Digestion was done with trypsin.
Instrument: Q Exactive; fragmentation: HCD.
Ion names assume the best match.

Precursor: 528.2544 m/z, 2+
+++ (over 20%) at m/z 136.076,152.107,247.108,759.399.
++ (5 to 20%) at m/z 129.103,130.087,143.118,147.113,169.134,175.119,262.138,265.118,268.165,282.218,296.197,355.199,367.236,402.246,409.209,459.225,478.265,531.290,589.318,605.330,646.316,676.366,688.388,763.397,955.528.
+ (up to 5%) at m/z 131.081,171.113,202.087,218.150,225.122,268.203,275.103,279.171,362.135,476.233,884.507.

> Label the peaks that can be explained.
147.11: y1 +K, 262.14: y2 +D, 409.21: y3 +F, 605.33: y4 +K[Crotonyl], 676.37: y5 +A, 763.40: y6 +S, 129.10: y1-H2O, 130.09: y1-NH3, 275.10: b2-H2O, 362.14: b3-H2O, 265.12: a2, 355.20: internal-SAK[Crotonyl], 459.23: internal-K[Crotonyl]FD, 136.08: imm(Y)

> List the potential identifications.
  EYSAK[Crotonyl]FDK | very strong, 99%

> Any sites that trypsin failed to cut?
Zero missed sites.

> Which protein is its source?
Histidinol dehydrogenase (hisD, Q8X8T3), residues 53 to 60.